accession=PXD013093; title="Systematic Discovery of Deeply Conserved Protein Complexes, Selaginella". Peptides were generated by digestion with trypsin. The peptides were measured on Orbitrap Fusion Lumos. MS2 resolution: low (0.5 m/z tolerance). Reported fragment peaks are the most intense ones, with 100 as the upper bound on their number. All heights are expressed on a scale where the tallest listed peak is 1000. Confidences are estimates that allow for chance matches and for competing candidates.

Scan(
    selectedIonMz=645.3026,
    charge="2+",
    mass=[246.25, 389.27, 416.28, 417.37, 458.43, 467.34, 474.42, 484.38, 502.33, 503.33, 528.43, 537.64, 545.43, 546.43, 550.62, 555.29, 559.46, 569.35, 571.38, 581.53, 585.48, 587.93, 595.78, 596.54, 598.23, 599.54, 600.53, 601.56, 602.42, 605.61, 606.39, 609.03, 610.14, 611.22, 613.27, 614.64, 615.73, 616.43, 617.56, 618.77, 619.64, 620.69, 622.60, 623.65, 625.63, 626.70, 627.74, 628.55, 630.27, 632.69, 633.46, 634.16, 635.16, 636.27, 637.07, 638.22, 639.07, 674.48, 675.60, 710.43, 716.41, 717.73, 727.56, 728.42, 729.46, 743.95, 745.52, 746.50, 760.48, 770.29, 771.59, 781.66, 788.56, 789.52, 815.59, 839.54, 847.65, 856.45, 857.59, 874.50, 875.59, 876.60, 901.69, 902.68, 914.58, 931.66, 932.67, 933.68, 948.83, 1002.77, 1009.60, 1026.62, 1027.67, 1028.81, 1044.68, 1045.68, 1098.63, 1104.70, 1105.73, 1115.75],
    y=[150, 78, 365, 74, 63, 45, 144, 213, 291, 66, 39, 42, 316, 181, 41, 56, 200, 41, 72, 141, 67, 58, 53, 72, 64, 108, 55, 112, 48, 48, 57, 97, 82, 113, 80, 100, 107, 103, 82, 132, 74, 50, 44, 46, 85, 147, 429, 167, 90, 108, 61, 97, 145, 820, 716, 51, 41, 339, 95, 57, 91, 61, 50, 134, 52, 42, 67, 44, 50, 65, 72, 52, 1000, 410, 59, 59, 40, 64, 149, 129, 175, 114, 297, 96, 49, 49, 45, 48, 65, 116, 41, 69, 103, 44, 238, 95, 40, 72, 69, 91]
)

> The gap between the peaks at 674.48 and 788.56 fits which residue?
Measured gap 114.08 versus residue mass 114.04: a match to asparagine (N).

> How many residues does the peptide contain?
12 residues in total.

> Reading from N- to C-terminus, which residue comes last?
R (arginine).

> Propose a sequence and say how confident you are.
GDDTLNEEGIAR
Posterior probability: 99%

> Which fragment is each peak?
246.25 [y2]; 389.27 [b4]; 416.28 [y4]; 417.37 [y4 isotope]; 474.42 [a5]; 484.38 [b5-H2O]; 502.33 [b5]; 503.33 [b5 isotope]; 528.43 [y5-NH3]; 545.43 [y5]; 559.46 [y10^2]; 616.43 [b6]; 636.27 [precursor-H2O^2]; 674.48 [y6]; 675.60 [y6 isotope]; 728.42 [b7-NH3]; 729.46 [b7-NH3 isotope]; 745.52 [b7]; 788.56 [y7]; 789.52 [y7 isotope]; 856.45 [b8-H2O]; 874.50 [b8]; 901.69 [y8]; 902.68 [y8 isotope]; 1002.77 [y9]; 1026.62 [b10-H2O]; 1044.68 [b10]; 1045.68 [b10 isotope]; 1098.63 [b11-NH3]; 1115.75 [b11]

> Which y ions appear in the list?
y2, y4, y5, y6, y7, y8, y9 and y10.

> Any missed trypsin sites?
No missed sites.